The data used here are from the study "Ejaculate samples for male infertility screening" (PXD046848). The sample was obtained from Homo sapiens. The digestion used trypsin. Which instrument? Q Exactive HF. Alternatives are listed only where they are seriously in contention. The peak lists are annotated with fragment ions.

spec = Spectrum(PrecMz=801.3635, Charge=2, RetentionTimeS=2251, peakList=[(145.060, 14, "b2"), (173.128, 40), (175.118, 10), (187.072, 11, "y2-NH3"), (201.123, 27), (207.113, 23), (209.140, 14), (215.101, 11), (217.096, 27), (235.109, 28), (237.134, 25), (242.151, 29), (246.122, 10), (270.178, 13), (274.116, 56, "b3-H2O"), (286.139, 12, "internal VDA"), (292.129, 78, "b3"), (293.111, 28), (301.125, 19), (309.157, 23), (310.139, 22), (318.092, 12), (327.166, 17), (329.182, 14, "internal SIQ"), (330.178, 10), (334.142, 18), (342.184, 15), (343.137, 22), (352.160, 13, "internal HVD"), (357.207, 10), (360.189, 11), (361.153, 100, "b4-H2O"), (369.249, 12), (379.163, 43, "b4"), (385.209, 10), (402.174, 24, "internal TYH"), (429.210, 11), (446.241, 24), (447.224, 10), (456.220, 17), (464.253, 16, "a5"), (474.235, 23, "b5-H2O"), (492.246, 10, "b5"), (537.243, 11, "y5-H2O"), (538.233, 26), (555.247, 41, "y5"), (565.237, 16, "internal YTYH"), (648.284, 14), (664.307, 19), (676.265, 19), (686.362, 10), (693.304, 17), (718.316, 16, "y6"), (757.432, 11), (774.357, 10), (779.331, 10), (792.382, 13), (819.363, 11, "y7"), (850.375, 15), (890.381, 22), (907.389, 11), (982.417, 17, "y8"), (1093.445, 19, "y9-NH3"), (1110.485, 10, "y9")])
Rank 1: GSFSIQYTYHVDAN - 99%
Formula: C72H100N18O24
Mass error: -2.1 ppm
Explained intensity: 43%
Cleavages seen: 8 of 13
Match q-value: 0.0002
Protein match: Semenogelin-1 (SEMG1, P04279)
Position in protein: 61-74
Peptide ends: one end was not made by the enzyme